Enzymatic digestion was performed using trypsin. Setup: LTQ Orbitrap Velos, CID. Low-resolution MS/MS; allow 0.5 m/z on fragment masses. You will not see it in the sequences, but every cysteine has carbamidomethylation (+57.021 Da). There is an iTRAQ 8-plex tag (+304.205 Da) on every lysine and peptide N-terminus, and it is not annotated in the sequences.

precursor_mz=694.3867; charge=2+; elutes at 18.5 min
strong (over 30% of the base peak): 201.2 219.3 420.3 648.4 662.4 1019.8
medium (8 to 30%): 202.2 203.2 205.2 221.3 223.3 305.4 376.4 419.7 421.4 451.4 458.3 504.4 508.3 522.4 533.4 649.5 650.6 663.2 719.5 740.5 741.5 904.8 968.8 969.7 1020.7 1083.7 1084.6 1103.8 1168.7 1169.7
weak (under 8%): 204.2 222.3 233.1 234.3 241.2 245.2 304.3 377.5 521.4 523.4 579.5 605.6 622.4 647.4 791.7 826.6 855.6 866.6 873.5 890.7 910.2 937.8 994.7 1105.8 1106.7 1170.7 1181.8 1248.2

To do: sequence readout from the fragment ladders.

The precursor's neutral mass is 1386.759 Da, given m/z 694.3867 and charge 2+.

y ions: C-terminus first, starting mass water plus a proton (19.018):
y1 451.4: +432.4 = K(+304.21)
y2 522.4: +71.0 = A
y4 740.5: +218.1 = possibly A + F, or A + M(+15.99), or M + S
y5 855.6: +115.1 = D
y6 968.8: +113.2 = L/I
Beyond the last y ion, up to the whole peptide (MH+): 419.0 = D with the terminal +304.21

b-ion ladder, read starting at the N-terminus, from a single proton (1.007):
b1 420.3: +419.3 = D with the terminal +304.21
b2 533.4: +113.1 = L/I
b3 648.4: +115.0 = D
b4 719.5: +71.1 = A
b5 866.6: +147.1 = tentatively F, or M(+15.99)
MH+ - H2O - last b ion: 503.2 = possibly A + K(+304.21)

Combined: DLDA[147.1]AK. These steps give only the mass of each gap. Mass does not tell L from I, so L stands for either.

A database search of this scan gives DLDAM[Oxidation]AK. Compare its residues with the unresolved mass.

The gap of 147.1 is M[Oxidation], calculated 147.035.
Whole peptide: calculated 1386.764 Da, measured 1386.759.

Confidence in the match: firm, 99%
Peaks accounted for:
- b1+, 420.3
- b1+ isotope, 421.4
- y1+, 451.4
- y2-H2O+, 504.4
- y2+, 522.4
- y2+ isotope, 523.4
- b2+, 533.4
- b3+, 648.4
- b3+ isotope, 649.5
- b4+, 719.5
- y4+, 740.5
- y4+ isotope, 741.5
- y5+, 855.6
- b5+, 866.6
- y6+, 968.8